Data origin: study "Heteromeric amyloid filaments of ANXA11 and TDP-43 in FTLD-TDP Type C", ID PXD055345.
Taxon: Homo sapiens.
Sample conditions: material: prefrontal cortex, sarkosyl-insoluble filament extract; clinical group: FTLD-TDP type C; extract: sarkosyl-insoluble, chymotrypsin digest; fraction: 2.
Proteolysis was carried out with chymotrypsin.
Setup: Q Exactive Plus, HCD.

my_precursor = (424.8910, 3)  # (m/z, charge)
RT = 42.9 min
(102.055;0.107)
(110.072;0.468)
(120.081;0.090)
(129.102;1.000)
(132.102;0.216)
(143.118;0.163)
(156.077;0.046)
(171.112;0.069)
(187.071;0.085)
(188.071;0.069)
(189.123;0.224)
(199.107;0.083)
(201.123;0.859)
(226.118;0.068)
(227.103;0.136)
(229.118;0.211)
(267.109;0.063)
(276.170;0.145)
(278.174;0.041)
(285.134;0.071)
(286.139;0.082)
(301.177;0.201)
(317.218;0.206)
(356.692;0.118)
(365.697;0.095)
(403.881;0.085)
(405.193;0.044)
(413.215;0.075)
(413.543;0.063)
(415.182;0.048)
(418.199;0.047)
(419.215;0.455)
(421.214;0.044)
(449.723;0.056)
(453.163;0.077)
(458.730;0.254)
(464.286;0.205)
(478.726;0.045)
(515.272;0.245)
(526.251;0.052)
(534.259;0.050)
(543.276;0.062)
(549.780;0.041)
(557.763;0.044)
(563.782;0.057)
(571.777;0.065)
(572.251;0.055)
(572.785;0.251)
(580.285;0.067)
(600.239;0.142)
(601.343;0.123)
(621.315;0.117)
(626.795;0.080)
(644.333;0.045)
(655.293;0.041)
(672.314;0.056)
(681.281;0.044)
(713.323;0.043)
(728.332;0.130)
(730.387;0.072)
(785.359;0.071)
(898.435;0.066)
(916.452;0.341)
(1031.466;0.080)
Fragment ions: 132.102 y1; 189.123 y2; 317.218 y3; 464.286 y4; 601.343 y5; 301.177 y5(2+); 730.387 y6; 365.697 y6(2+); 916.452 y8; 458.730 y8(2+); 515.272 y9(2+); 572.785 y10(2+); 543.276 b5; 672.314 b6; 405.193 b7(2+); 478.726 b8(2+); 171.112 y2-H2O; 356.692 y6-H2O(2+); 421.214 y7-H2O(2+); 898.435 y8-H2O; 449.723 y8-H2O(2+); 563.782 y10-H2O(2+); 226.118 b2-H2O; 227.103 b2-NH3; 199.107 b4-NH3(2+); 526.251 b5-NH3; 655.293 b6-NH3; 534.259 b9-NH3(2+); 419.215 precursor-NH3(3+); 187.071 internal GE; 201.123 internal DL-CO; 229.118 internal DL; 267.109 internal EH; 276.170 internal FK; 285.134 internal HF; 286.139 internal DLG; 415.182 internal DLGE; 102.055 imm E; 110.072 imm H; 120.081 imm F
Interpretation: KDLGEEHFKGL, secure, 99%
PTMs: none
Formula: C57H89N15O18
Mass error: +0.1 ppm
Share of listed intensity explained: 70%
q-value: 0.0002
From protein: Albumin (ALB, P02769)
Position in protein: 36-46
Protein's organism: Bos taurus
Stretches of unproven order: G4-E5